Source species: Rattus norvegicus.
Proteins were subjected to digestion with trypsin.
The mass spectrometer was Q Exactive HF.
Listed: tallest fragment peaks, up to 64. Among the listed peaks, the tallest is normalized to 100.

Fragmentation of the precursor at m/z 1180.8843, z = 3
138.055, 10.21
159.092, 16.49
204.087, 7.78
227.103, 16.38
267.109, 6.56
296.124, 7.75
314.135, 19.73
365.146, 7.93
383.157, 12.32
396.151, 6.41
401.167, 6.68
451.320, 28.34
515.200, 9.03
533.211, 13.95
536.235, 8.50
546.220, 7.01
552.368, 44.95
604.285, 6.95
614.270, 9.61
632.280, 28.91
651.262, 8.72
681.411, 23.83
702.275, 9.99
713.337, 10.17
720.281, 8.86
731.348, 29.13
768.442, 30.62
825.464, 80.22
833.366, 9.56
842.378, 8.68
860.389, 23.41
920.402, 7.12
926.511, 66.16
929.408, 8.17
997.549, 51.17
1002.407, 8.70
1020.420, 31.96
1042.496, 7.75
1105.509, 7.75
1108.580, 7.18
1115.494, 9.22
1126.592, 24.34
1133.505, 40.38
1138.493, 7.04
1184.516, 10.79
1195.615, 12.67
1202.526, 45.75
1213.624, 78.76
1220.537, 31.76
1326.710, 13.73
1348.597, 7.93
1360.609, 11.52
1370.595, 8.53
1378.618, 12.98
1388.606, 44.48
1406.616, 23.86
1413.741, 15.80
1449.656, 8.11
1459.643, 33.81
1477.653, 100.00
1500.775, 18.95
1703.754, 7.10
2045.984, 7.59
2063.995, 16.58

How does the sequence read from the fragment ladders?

From precursor m/z 1180.8843 and charge 3+, the neutral mass comes to 3539.631 Da.

The y ions, taken from the C-terminus, build up from water plus a proton (19.018):
y1 451.320: +432.302 = K(+304.21)
y2 552.368: +101.048 = T
y3 681.411: +129.043 = E
y4 768.442: +87.031 = S
y5 825.464: +57.022 = G
y6 926.511: +101.047 = T
y7 997.549: +71.038 = A
y8 1126.592: +129.043 = E
y9 1213.624: +87.032 = S
y10 1326.710: +113.086 = L/I
y11 1413.741: +87.031 = S
y12 1500.775: +87.034 = S
y 2063.995: +563.220 = residues left unassigned
How far from the last y ion to MH+? 1476.64 = residues left unassigned

Reading from the N-terminal end, the b series starts at a proton (1.007):
b2 267.109: +266.102 = a gap consistent with E + H
b3 396.151: +129.042 = E
b4 533.211: +137.060 = H
b5 632.280: +99.069 = V
b6 731.348: +99.068 = V
b7 860.389: +129.041 = E
b8 1020.420: +160.031 = C(+57.02)
b9 1133.505: +113.085 = L/I
b10 1220.537: +87.032 = S
b11 1406.616: +186.079 = W
b12 1477.653: +71.037 = A
b14 1703.754: +226.101 = a gap consistent with E + P

The complement of y 1500.775 lies 337.12 from b 1703.754: residues left unassigned

These singly charged ions give only part of the sequence: [266.102 Da]EHVVEC(+57.02)LSWA[226.101 Da][337.12 Da]SSLSEATGSETK(+304.21). L = Leu or Ile.

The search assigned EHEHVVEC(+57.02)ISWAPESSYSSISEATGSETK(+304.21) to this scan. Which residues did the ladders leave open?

266.102 Da is EH, whose residues add up to 266.102.
226.101 Da is PE, whose residues add up to 226.095.
337.12 Da is SSY, whose residues add up to 337.127.
Total: 3539.632 Da calculated, 3539.631 Da from the precursor.

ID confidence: very high
Explained peaks:
| m/z | ion |
|---|---|
| 159.092 | imm W |
| 227.103 | internal-PE |
| 267.109 | b2 |
| 296.124 | internal-PES-18 |
| 314.135 | internal-PES |
| 396.151 | b3 |
| 401.167 | internal-PESS |
| 451.320 | y1 |
| 515.200 | b4-18 |
| 533.211 | b4 |
| 552.368 | y2 |
| 604.285 | a5 |
| 614.270 | b5-18 |
| 632.280 | b5 |
| 651.262 | internal-PESSYS |
| 681.411 | y3 |
| 713.337 | b6-18 |
| 731.348 | b6 |
| 768.442 | y4 |
| 825.464 | y5 |
| 842.378 | b7-18 |
| 860.389 | b7 |
| 926.511 | y6 |
| 997.549 | y7 |
| 1002.407 | b8-18 |
| 1020.420 | b8 |
| 1105.509 | a9 |
| 1108.580 | y8-18 |
| 1115.494 | b9-18 |
| 1126.592 | y8 |
| 1133.505 | b9 |
| 1195.615 | y9-18 |
| 1202.526 | b10-18 |
| 1213.624 | y9 |
| 1220.537 | b10 |
| 1326.710 | y10 |
| 1378.618 | a11 |
| 1388.606 | b11-18 |
| 1406.616 | b11 |
| 1413.741 | y11 |
| 1449.656 | a12 |
| 1459.643 | b12-18 |
| 1477.653 | b12 |
| 1500.775 | y12 |
| 1703.754 | b14 |
| 2045.984 | y17-18 |
| 2063.995 | y17 |